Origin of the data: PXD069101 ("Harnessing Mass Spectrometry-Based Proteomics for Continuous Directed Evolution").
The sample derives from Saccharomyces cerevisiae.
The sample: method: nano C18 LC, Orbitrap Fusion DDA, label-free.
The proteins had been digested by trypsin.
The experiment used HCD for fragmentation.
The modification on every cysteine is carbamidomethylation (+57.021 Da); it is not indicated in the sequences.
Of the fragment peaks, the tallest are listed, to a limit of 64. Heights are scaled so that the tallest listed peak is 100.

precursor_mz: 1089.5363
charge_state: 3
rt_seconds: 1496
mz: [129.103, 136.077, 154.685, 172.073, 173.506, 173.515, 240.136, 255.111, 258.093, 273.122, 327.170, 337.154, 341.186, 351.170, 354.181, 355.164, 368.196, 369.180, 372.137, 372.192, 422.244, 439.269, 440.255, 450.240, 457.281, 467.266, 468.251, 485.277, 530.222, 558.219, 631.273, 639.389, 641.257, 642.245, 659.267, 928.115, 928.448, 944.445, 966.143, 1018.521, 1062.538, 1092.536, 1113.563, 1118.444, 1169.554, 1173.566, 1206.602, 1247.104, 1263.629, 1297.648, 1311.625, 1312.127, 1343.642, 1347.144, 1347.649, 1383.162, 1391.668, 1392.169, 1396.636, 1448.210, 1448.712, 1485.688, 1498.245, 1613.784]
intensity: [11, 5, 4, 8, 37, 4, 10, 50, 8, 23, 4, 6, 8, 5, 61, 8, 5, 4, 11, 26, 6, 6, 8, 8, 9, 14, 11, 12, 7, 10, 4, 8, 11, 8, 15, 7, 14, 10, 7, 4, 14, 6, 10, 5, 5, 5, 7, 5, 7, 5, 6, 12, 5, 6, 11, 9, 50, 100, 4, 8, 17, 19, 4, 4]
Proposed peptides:
- NGTVLPCNWTPGAATIKPTVEDSKEYFEAA - 90%
Mods: only the fixed ones
Molecular formula: C145H220N36O48S
Theoretical neutral mass: 3265.5601 Da
Mass error: +8.2 ppm
Bond coverage: 8 of 29
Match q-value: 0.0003
Protein: Peroxiredoxin TSA1 (TSA1, P34760)
Protein positions: 165-194
Organism: Saccharomyces cerevisiae
Measured neutral mass: 3265.587 Da
Peptide ends: one end was not made by the enzyme
Ions assigned: y8 (944.445), y13 (1485.688), y14 (1613.784), y20^2 (1062.538), y25^2 (1391.668), y26^2 (1448.210), b2 (172.073), b3 (273.122), b4 (372.192), b5 (485.277), y25-17^2 (1383.162), b3-18 (255.111), b4-18 (354.181), b4-17 (355.164), b5-18 (467.266), b5-17 (468.251), a5 (457.281), internal-PC (258.093), internal-TPGA (327.170), internal-PCN (372.137), internal-PCNW (558.219), internal-PCNWT (659.267), imm Y (136.077), y25^2+i (1392.169), y26^2+i (1448.712)